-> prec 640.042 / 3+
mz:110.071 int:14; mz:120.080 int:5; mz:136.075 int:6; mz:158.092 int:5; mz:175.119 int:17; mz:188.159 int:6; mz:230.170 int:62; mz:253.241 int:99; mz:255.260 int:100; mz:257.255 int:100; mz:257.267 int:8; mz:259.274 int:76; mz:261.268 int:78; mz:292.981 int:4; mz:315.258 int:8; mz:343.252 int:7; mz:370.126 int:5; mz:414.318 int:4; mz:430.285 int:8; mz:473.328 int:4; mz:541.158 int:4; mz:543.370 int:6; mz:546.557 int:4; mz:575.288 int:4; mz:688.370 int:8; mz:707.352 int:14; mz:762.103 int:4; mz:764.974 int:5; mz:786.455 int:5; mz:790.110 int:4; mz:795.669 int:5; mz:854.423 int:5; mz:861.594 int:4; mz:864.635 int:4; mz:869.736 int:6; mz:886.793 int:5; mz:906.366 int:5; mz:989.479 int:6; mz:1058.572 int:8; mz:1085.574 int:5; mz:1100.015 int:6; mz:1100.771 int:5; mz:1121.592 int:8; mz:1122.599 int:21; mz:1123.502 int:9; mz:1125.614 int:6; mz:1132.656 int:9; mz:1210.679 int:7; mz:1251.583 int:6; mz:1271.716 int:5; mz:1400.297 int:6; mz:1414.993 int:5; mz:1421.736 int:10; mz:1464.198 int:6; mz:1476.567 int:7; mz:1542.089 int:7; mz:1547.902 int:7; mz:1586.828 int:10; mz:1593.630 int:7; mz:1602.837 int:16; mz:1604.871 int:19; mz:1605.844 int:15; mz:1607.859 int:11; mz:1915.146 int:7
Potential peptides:
1) [TMT6plex]-LSLNESK[TMT6plex]IQSQGR - probable
PTMs: a TMT 6/10/11-plex tag on the N-terminus and a TMT 6/10/11-plex tag on K7 | Calculated monoisotopic mass: 1917.1049 Da | Share of listed intensity explained: 15% | Cleavages seen: 7 of 12 | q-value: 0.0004 | Protein match: Fused (MGAL_10B022898, A0A8B6E5F5) | Residues the ladder does not order: N4-E5, S6-K7, Q9-G12
Annotation: 175.119 = y1+ | 575.288 = y5+ | 688.370 = y6+ | 1132.656 = y8+ | 343.252 = b1+ | 430.285 = b2+ | 543.370 = b3+ | 786.455 = b5+ | 158.092 = y1-NH3+ | 315.258 = a1+ | 230.170 = cleaved tag

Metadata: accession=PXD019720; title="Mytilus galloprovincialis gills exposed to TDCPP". Biological source: Mytilus galloprovincialis. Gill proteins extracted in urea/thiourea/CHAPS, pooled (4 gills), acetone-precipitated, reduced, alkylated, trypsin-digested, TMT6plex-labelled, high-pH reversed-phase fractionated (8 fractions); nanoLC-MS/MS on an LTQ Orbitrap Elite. Sample details: run type: fraction series; material: gills; mixed conditions: control, solvent control (acetone) and TDCPP 10 µg/L at 7 and 28 days; extract: high pH reversed-phase peptide fraction; fraction: fraction 7. Cleaved with trypsin. What were the spectra measured on? LTQ Orbitrap Elite.